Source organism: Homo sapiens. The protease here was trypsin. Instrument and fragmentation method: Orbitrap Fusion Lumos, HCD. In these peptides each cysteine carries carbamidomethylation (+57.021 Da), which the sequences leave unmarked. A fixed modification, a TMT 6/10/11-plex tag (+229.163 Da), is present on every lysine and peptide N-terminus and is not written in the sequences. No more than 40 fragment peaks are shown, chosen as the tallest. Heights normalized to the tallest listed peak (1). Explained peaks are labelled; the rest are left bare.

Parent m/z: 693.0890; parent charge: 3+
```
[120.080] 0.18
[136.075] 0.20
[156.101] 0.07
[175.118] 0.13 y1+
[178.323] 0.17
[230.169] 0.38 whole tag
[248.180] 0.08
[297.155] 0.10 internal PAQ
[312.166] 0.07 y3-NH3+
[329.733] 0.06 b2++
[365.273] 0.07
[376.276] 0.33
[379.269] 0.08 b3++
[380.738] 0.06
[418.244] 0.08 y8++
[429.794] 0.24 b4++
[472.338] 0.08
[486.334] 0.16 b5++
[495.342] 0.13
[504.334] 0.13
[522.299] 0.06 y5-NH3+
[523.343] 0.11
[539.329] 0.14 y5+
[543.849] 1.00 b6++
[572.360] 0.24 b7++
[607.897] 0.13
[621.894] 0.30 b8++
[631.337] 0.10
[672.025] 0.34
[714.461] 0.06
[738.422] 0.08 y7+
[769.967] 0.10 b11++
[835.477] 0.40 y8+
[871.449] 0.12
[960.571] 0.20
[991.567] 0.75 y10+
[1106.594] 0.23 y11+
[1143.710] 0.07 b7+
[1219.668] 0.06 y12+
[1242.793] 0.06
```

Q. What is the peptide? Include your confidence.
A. AKVTLN[Deamidated]GVPAQPLGPR
Confidence: 99%

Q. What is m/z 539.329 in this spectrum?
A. The signal at m/z 539.329 corresponds to y5+, namely the last 5 residues (PLGPR), charge 1+.

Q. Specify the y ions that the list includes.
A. y1, y5, y7, y8, y10, y11 and y12.

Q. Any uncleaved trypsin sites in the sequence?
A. 1 left uncut: after K2.